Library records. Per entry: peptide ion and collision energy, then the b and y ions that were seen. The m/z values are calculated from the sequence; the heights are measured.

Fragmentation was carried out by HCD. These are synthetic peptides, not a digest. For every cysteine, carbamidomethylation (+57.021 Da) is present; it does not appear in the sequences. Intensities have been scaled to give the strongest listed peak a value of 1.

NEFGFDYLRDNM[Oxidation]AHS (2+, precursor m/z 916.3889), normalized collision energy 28
1589.669[0.38] b13
1588.685[0.09] y13
1518.632[0.10] b12
1441.616[0.23] y12
1384.595[0.08] y11
1371.596[0.05] b11
1257.553[0.19] b10
1237.527[0.16] y10
1142.526[0.09] b9
1122.500[0.26] y9
959.436[0.15] y8
863.868[0.88] b14(2+)
859.367[0.18] y14(2+)
846.352[0.21] y7
795.338[0.43] b13(2+)
794.846[0.85] y13(2+)
759.820[0.08] b12(2+)
721.312[0.23] y12(2+)
710.278[0.19] b6
692.801[0.06] y11(2+)
686.302[0.04] b11(2+)
619.267[0.04] y10(2+)
595.251[0.05] b5
575.224[0.19] y5
561.753[0.07] y9(2+)
461.181[0.07] y4
448.183[0.19] b4
391.161[0.36] b3
314.146[0.22] y3
244.093[0.82] b2
243.109[1.00] y2

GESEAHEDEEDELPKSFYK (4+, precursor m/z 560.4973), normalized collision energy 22
918.918[0.01] y15(2+)
883.399[0.01] y14(2+)
814.870[0.01] y13(2+)
769.424[0.01] y6
750.349[0.01] y12(2+)
692.835[0.01] y11(2+)
684.973[1.00] y17(3+)
655.962[0.06] y16(3+)
628.314[0.01] y10(2+)
614.715[0.01] b11(2+)
612.948[0.07] y15(3+)
589.269[0.02] y14(3+)
563.793[0.01] y9(2+)
544.277[0.01] y4
506.279[0.02] y8(2+)
441.758[0.01] y7(2+)
403.146[0.01] b4
385.216[0.02] y6(2+)
310.176[0.01] y2
274.103[0.01] b3
187.071[0.23] b2
147.113[0.01] y1

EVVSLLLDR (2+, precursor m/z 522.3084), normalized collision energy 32
914.567[0.01] y8
815.499[0.72] y7
716.430[1.00] y6
629.398[0.31] y5
528.303[0.01] b5
516.314[0.56] y4
415.219[0.02] b4
408.253[0.01] y7(2+)
403.230[0.28] y3
358.719[0.01] y6(2+)
328.187[0.03] b3
315.203[0.01] y5(2+)
290.146[0.08] y2
258.661[0.01] y4(2+)
229.118[0.31] b2
175.119[0.16] y1

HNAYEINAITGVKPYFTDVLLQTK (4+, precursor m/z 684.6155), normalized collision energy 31
1324.715[0.66] y11
1283.638[0.12] b12
1064.599[0.12] y9
1026.500[0.15] b9
1018.000[0.27] b18(2+)
947.538[0.09] y17(2+)
917.530[0.24] y8
913.416[0.77] b8
912.019[0.23] y16(2+)
855.477[0.95] y15(2+)
842.379[0.57] b7
816.483[0.28] y7
804.953[0.19] y14(2+)
728.336[0.58] b6
726.909[0.16] y12(2+)
701.456[0.27] y6
662.861[0.12] y11(2+)
615.252[1.00] b5
602.387[0.54] y5
564.278[0.11] b10(2+)
513.754[0.08] b9(2+)
489.303[0.49] y4
486.210[0.18] b4
457.212[0.38] b8(2+)
421.693[0.29] b7(2+)
376.219[0.26] y3
364.672[0.12] b6(2+)
323.146[0.16] b3
252.109[0.21] b2
248.160[0.20] y2
147.113[0.14] y1

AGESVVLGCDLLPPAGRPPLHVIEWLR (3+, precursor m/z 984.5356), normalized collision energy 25
1347.749[0.53] y24(2+)
1254.699[0.13] y22(2+)
1214.609[0.11] b12
1205.165[0.21] y21(2+)
1148.623[0.41] y20(2+)
1120.112[0.08] y19(2+)
1101.525[0.07] b11
1040.097[0.06] y18(2+)
982.583[0.08] y17(2+)
926.041[0.09] y16(2+)
873.413[0.04] b9
869.499[1.00] y15(2+)
820.973[0.05] y14(2+)
736.928[0.04] y12(2+)
656.361[0.19] b7
543.277[0.23] b6
444.209[0.18] b5
345.140[0.04] b4
258.108[0.08] b3
175.119[0.04] y1

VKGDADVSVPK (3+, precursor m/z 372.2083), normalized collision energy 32
772.384[0.01] b8
685.352[0.01] b7
644.361[0.01] y6
586.283[0.24] b6
529.334[0.03] y5
508.275[0.01] y10(2+)
471.256[0.04] b5
436.230[0.01] b9(2+)
430.266[0.20] y4
400.219[0.03] b4
343.234[0.06] y3
293.645[0.02] b6(2+)
285.192[0.01] b3
265.171[0.01] y5(2+)
244.166[1.00] y2
236.132[0.01] b5(2+)
228.171[0.06] b2
215.637[0.01] y4(2+)
200.613[0.01] b4(2+)
147.113[0.13] y1
122.586[0.01] y2(2+)

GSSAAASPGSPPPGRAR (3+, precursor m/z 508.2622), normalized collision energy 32
991.543[0.01] y10
894.490[0.01] y9
837.469[0.01] y8
750.437[0.08] y7
689.863[0.23] y15(2+)
653.384[0.04] y6
646.347[0.32] y14(2+)
610.828[1.00] y13(2+)
575.310[0.94] y12(2+)
556.331[0.02] y5
539.791[0.63] y11(2+)
532.236[0.01] b7
496.275[0.87] y10(2+)
447.749[0.05] y9(2+)
445.204[0.01] b6
419.238[0.03] y8(2+)
375.722[0.18] y7(2+)
374.167[0.04] b5
327.196[0.02] y6(2+)
303.130[0.03] b4
246.156[0.01] y2
232.093[0.01] b3
175.119[0.02] y1
145.061[0.03] b2